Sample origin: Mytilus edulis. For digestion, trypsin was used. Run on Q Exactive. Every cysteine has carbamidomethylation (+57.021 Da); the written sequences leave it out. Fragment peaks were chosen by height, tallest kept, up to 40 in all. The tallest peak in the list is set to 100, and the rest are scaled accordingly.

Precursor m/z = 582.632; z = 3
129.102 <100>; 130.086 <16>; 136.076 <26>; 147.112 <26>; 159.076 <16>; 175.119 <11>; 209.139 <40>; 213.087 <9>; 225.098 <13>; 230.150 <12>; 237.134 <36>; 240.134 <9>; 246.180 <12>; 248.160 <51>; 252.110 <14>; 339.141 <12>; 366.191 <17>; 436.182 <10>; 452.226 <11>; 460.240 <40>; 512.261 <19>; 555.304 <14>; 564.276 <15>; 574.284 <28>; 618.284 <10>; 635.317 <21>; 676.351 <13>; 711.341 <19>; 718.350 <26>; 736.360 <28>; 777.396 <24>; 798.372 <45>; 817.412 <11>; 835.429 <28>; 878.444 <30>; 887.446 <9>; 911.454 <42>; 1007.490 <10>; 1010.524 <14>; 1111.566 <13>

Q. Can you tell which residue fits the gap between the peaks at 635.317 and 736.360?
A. The step is 101.043; threonine (T) has residue mass 101.048 and matches it.

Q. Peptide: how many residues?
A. A total of 17 residues.

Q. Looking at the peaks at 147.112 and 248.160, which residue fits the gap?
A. The spacing of 101.048 matches threonine (T), whose residue mass is 101.048.

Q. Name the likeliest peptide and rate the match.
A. KASGGYATVISHNPDTK
Reliability: 0.99

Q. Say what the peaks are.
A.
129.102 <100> y1-H2O; 130.086 <16> y1-NH3; 136.076 <26> Y immonium; 147.112 <26> y1; 159.076 <16> AS internal; 175.119 <11> none; 209.139 <40> none; 213.087 <9> PD internal; 225.098 <13> SH internal; 230.150 <12> y2-H2O; 237.134 <36> none; 240.134 <9> none; 246.180 <12> none; 248.160 <51> y2; 252.110 <14> HN internal; 339.141 <12> SHN internal; 366.191 <17> none; 436.182 <10> none; 452.226 <11> ISHN internal; 460.240 <40> y4; 512.261 <19> none; 555.304 <14> none; 564.276 <15> b6; 574.284 <28> y5; 618.284 <10> b7-NH3; 635.317 <21> b7; 676.351 <13> none; 711.341 <19> y6; 718.350 <26> b8-H2O; 736.360 <28> b8; 777.396 <24> none; 798.372 <45> y7; 817.412 <11> b9-H2O; 835.429 <28> b9; 878.444 <30> none; 887.446 <9> none; 911.454 <42> y8; 1007.490 <10> none; 1010.524 <14> y9; 1111.566 <13> y10

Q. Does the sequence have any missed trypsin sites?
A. The missed-cleavage count is 1, with no cut after K1.

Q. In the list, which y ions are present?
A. y1, y2, y4, y5, y6, y7, y8, y9 and y10.

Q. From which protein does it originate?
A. Large ribosomal subunit protein uL2 (MEDL_49467, A0A8S3TTY1), residues 153 to 169.

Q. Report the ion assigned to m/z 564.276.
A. The annotation at m/z 564.276 is b6, which stands for the first 6 residues (KASGGY), charge 1+.